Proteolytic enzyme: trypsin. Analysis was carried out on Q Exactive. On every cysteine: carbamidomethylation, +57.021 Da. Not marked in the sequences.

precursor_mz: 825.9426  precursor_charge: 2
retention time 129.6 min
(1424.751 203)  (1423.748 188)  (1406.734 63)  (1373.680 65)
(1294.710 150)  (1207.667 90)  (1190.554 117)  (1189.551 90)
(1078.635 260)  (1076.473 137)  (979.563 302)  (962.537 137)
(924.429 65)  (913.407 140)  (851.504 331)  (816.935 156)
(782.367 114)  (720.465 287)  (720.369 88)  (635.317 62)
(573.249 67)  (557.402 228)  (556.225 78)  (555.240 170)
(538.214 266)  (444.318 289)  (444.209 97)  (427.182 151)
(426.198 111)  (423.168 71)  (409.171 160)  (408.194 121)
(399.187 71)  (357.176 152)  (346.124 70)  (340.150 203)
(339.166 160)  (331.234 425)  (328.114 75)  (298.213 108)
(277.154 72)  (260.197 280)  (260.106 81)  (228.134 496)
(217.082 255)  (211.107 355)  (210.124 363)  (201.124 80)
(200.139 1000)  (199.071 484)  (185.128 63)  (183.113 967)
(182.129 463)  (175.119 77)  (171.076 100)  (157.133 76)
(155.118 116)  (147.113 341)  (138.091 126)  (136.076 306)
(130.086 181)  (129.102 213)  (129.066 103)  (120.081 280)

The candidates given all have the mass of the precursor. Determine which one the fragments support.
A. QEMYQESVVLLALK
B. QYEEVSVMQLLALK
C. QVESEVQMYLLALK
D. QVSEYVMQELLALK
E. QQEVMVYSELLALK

QVESEVQMYLLALK, labeled C.

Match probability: 99%
Interpreted peaks:
200.139 → a2
228.134 → b2
199.071 → int ES-H2O
331.234 → y3
210.124 → b2-H2O
211.107 → b2-NH3
147.113 → y1
851.504 → y7
136.076 → immonium Y
979.563 → y8
444.318 → y4
720.465 → y6
260.197 → y2
1078.635 → y9
217.082 → int ES
557.402 → y5
129.102 → y1-H2O
340.150 → b3-NH3
1424.751 → y12 iso1
1423.748 → y12
130.086 → y1-NH3
555.240 → b5-H2O
339.166 → b3-H2O
816.935 → precursor-H2O++
357.176 → b3
427.182 → b4-NH3
1294.710 → y11
913.407 → b8-H2O
1076.473 → b9-H2O
962.537 → y8-NH3
408.194 → int MYL
1190.554 → b10-H2O iso1
782.367 → b7-H2O
426.198 → b4-H2O
298.213 → int LLA
444.209 → b4
1189.551 → b10-H2O
1207.667 → y10
260.106 → int QM
556.225 → b5-NH3
157.133 → int LA-CO
328.114 → int ESE-H2O
277.154 → int YL
423.168 → int QMY
346.124 → int ESE
573.249 → b5
1373.680 → b12-H2O
185.128 → int LA
1406.734 → y12-NH3